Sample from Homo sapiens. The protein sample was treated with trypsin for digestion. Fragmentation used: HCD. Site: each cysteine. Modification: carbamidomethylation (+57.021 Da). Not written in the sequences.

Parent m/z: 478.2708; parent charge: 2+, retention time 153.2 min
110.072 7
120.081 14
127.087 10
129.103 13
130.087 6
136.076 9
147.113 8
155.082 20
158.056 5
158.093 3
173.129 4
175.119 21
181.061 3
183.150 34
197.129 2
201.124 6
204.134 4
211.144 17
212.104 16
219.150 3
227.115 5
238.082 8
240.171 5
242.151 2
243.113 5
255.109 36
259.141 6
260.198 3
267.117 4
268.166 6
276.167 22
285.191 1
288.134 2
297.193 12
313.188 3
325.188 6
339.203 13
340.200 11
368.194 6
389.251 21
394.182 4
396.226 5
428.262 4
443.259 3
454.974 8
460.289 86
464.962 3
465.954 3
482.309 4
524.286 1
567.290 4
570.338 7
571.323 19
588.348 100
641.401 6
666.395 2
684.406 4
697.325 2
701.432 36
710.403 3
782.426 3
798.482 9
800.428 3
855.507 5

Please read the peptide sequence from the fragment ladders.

Precursor record: m/z 478.2708 | charge 2+ | neutral mass 954.527 Da.

y ladder (C-terminus first), start = water + proton (19.018):
y1 175.119: +156.101 = R
y2 276.167: +101.048 = T
y3 389.251: +113.084 = L/I
y4 460.289: +71.038 = A
y5 588.348: +128.059 = Q
y6 701.432: +113.084 = L/I
y7 798.482: +97.050 = P
y8 855.507: +57.025 = G
The last y ion falls 100.03 short of MH+, which corresponds to G with the terminal +43.01

b ions: N-terminus first, starting mass one proton (1.007):
b 158.056: +157.049 = an unread stretch
b 255.109: +97.053 = P
b 368.194: +113.085 = L/I
b 567.290: +199.096 = possibly A + Q (order not shown)
Gap between the last b ion and the whole peptide (MH+, less water): 370.23 = an unread stretch

Match: [Carbamyl]-GGPLQALTR, calculated mass 954.525 Da. The masses do not tell L from I, so that choice is not read from the ladders.

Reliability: near certain
Peak identities: internal-GP-CO 127.09 | internal-GP 155.08 | b2 158.06 | y1-NH3 158.09 | y1 175.12 | internal-PL-CO 183.15 | internal-PL 211.14 | a3 227.12 | internal-LQ 242.15 | b3 255.11 | y2-NH3 259.14 | internal-GPL 268.17 | y2 276.17 | internal-LQA 313.19 | internal-PLQ 339.20 | a4 340.20 | b4 368.19 | y3 389.25 | internal-GPLQ 396.23 | y8^2 428.26 | y4-NH3 443.26 | y4 460.29 | b6 567.29 | y5-H2O 570.34 | y5-NH3 571.32 | y5 588.35 | y6-NH3 684.41 | y6 701.43 | y7 798.48 | y8 855.51